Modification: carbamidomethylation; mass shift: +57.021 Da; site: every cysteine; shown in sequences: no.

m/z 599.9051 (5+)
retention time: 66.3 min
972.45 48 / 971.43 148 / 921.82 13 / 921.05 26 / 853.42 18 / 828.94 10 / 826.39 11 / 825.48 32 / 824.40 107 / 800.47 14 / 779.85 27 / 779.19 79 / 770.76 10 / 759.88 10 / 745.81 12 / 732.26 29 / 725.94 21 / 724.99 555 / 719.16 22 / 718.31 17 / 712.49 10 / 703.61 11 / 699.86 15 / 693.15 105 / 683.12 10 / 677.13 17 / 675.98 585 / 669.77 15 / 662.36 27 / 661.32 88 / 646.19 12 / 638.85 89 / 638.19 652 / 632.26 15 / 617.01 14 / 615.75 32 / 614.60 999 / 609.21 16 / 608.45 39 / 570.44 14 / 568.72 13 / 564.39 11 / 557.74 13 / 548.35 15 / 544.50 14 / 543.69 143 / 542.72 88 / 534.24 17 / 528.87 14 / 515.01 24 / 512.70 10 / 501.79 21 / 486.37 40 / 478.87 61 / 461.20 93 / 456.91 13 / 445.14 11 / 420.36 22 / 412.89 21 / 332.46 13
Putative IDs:
1. VQCCLYFIAPSGHGLKPLDIEFM[+15.9949]KR [0.99]
Mods: oxidation on M23; Theoretical neutral mass: 2994.4918 Da; Explained intensity: 75%; Cleavages seen: 7 of 24; Residues whose order the peaks leave open: V1-L5, P10-H13, G14-D19, I20-R25
Peak labels:
614.60  y16^3
638.19  y17^3
675.98  y18^3
724.99  y19^3
971.43  b7
824.40  b6
542.72  b8^2
661.32  b5
779.19  y20^3
972.45  b7+i
825.48  b6+i
732.26  y12^2
662.36  b5+i
921.05  y16^2
420.36  y6^2

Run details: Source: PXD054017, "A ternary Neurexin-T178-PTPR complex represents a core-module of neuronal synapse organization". Species in the dataset: Mus musculus and Rattus norvegicus. Sample conditions: material: brain membrane fraction; treatment: affinity purification with anti-TAFA2; method: Orbitrap Elite, CID top10. Digested with trypsin. Precursors were fragmented using CID. Fragment masses are of low resolution, good to about 0.5 m/z.